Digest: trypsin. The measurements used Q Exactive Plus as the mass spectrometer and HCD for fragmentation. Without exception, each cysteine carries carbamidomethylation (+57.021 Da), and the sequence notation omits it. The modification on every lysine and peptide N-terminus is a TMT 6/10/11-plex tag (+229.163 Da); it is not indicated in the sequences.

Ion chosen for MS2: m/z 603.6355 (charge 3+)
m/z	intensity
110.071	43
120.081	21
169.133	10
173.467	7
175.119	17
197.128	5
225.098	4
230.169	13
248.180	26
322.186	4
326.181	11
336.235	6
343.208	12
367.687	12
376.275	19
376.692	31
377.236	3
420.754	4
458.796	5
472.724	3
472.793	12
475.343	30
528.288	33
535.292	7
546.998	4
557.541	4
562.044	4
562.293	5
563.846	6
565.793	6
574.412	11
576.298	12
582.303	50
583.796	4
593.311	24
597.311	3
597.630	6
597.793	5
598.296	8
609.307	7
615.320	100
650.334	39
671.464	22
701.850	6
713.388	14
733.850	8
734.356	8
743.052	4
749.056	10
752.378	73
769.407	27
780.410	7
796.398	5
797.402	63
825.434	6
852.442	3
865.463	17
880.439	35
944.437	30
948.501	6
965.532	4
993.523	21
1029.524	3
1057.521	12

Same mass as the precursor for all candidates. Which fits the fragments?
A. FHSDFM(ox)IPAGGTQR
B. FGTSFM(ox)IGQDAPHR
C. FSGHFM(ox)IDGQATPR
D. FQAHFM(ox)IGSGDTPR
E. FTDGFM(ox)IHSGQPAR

E = FTDGFM(ox)IHSGQPAR.

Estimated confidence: 0.99
Ion assignments: 615.32 y6 | 752.38 y7 | 797.40 b5 | 582.30 prec-CH4SO^3+ | 110.07 immonium H | 650.33 b4 | 880.44 b6-CH4SO | 528.29 y5 | 376.69 y7^2+ | 944.44 b6 | 769.41 a5 | 593.31 b3 | 120.08 immonium F | 993.52 b7-CH4SO | 865.46 y8 | 175.12 y1 | 230.17 intact tag | 367.69 y7-H2O^2+ | 1057.52 b7 | 343.21 y3 | 326.18 y3-NH3 | 734.36 b11^2+ M+1 | 598.30 y6-NH3 | 733.85 b11^2+ | 597.63 prec-H2O^3+ | 948.50 y9-CH4SO | 597.79 b8^2+ | 225.10 int(HS) | 377.24 b1 | 597.31 y6-H2O | 1029.52 a7